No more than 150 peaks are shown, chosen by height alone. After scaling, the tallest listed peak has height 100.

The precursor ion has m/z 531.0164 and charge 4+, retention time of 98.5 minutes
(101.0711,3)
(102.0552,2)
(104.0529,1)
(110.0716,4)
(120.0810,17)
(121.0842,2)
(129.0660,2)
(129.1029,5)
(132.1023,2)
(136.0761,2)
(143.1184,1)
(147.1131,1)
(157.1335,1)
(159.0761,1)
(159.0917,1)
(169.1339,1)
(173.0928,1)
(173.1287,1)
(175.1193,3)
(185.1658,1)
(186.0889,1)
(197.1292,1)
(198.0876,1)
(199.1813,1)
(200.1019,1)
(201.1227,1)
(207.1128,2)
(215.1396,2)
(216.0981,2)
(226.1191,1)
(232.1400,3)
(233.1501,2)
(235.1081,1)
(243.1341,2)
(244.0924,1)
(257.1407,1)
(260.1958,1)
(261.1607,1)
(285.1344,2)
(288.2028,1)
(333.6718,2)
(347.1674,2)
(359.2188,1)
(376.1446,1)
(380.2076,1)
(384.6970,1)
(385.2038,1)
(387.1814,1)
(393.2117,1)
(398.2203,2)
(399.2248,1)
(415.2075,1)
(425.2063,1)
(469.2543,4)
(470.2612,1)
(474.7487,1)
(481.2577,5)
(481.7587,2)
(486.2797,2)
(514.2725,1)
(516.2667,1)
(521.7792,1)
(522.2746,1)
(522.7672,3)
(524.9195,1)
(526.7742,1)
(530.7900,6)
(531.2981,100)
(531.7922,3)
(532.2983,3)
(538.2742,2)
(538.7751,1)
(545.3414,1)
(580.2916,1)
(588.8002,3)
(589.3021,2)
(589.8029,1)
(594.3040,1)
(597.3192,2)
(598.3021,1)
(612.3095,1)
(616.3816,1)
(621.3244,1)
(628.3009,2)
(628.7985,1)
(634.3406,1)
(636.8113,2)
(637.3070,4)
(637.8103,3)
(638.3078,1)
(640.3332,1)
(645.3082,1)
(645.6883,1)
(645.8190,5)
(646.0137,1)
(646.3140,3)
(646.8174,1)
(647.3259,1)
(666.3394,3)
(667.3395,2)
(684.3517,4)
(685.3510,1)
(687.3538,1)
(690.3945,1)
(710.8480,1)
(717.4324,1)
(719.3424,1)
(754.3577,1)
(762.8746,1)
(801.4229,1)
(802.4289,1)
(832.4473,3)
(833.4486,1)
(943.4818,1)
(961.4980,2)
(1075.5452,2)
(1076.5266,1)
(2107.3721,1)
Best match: HFLAQSFNTNEDTAEKLR
Est. probability: 0.99
Modified residues: none
Elemental formula: C92H141N27O31
Precursor mass error: +3.7 ppm
Share of listed intensity explained: 39%
Bond coverage: 15 of 17
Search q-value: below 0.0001
Neutral mass: 2120.036 Da
Residues whose order the peaks leave open: H1-F2, E15-K16
Interpreted peaks: 120.0810 F immonium, 481.2577 y8++, 645.8190 y11++, 469.2543 b4, 637.3070 y11-NH3++, 684.3517 b6, 110.0716 H immonium, 588.8002 y10++, 666.3394 b6-H2O, 101.0711 Q immonium, 637.8103 y11-NH3++ iso1, 832.4473 y7, 175.1193 y1, 667.3395 b6-H2O iso1, 481.7587 y8++ iso1, 102.0552 E immonium, 333.6718 b6-H2O++, 398.2203 b3, 589.3021 y10++ iso1, 538.2742 y9++, 285.1344 b2, 597.3192 b5, 1075.5452 y9, 207.1128 int. SF-CO, 636.8113 y11-H2O++, 961.4980 y8, 121.0842 F immonium iso1, 216.0981 int. QS, 719.3424 y12++, 198.0876 int. QS-H2O, 359.2188 y6++, 685.3510 b6 iso1, 717.4324 y6, 380.2076 b3-H2O, 754.3577 y13-NH3++, 538.7751 y9++ iso1, 235.1081 int. SF, 645.3082 b11++, 616.3816 y5, 261.1607 int. FL, 257.1407 a2, 288.2028 y2, 580.2916 b5-NH3, 762.8746 y13++, 710.8480 y12-NH3++, 470.2612 b4 iso1, 399.2248 b3 iso1, 833.4486 y7 iso1, 545.3414 y4, 589.8029 y10++ iso2, 943.4818 y8-H2O, 638.3078 y11-NH3++ iso2, 173.0928 int. TA, 200.1019 int. AQ, 244.0924 int. NE

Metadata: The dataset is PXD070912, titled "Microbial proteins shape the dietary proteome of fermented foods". Recorded for this sample: material: tempeh; extract: SDS lysate, S-Trap tryptic peptides. Proteins were proteolysed with trypsin. The mass spectrometer used was Orbitrap Exploris 480, with HCD as the fragmentation method.